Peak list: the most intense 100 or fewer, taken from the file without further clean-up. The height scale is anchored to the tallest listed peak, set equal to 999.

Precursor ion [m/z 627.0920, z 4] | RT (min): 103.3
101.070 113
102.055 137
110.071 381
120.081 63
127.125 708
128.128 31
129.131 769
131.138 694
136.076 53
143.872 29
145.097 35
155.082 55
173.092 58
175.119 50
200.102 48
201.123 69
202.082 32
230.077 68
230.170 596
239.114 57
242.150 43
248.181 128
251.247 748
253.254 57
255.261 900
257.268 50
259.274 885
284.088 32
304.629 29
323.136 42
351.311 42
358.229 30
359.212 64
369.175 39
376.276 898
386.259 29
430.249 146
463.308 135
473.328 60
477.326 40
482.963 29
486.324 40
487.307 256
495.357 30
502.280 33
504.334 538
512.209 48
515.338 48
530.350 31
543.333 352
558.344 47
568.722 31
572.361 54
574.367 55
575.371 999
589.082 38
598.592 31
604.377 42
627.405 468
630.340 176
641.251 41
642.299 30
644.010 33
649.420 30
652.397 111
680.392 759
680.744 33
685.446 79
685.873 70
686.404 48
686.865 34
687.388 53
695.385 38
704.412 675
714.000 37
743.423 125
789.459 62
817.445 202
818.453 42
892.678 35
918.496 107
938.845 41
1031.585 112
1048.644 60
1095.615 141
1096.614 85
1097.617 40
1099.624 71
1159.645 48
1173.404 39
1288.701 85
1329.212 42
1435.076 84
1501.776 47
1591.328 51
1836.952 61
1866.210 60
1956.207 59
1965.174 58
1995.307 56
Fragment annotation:
376.276  y1 +K[+229.1629]
504.334  y2 +Q
575.371  y3 +A
704.412  y4 +E
359.212  b1 +[+229.1629]-E
430.249  b2 +A
543.333  b3 +I
680.392  b4 +H
817.445  b5 +H
918.496  b6 +T
1031.585  b7 +L
1159.645  b8 +Q
486.324  y2-H2O
487.307  y2-NH3
558.344  y3-NH3
686.404  y4-H2O
687.388  y4-NH3
685.873  b10-H2O++
515.338  a3
652.397  a4
789.459  a5
145.097  TA-CO internal
155.082  TA-H2O internal
173.092  TA internal
200.102  AQ internal
202.082  ND-CO internal
230.077  ND internal
239.114  HT internal
242.150  LQ internal
101.070  Q immonium
102.055  E immonium
110.071  H immonium
230.170  whole tag
127.125  reporter ion
128.128  reporter ion
129.131  reporter ion
131.138  reporter ion
818.453  b5 isotope
Proposed peptides:
#1 [+229.1629]-EAIHHTLQQTANDLEAQK[+229.1629]: almost certain, 99%
Modified residues: a TMT 6/10/11-plex tag on the N-terminus and a TMT 6/10/11-plex tag on K18 | Error: -0.0 ppm | Bond coverage: 12 of 17 | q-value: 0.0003 | Protein's organism: Mytilus galloprovincialis | Observed mass: 2504.339 Da

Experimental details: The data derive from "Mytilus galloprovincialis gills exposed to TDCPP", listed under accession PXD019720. Sample source (organism): Mytilus galloprovincialis. Recorded for this sample: run type: fraction series; material: gills; mixed conditions: control, solvent control (acetone) and TDCPP 10 µg/L at 7 and 28 days; extract: high pH reversed-phase peptide fraction; fraction: fraction 6. Digestion: trypsin. For these measurements the instrument was LTQ Orbitrap Elite.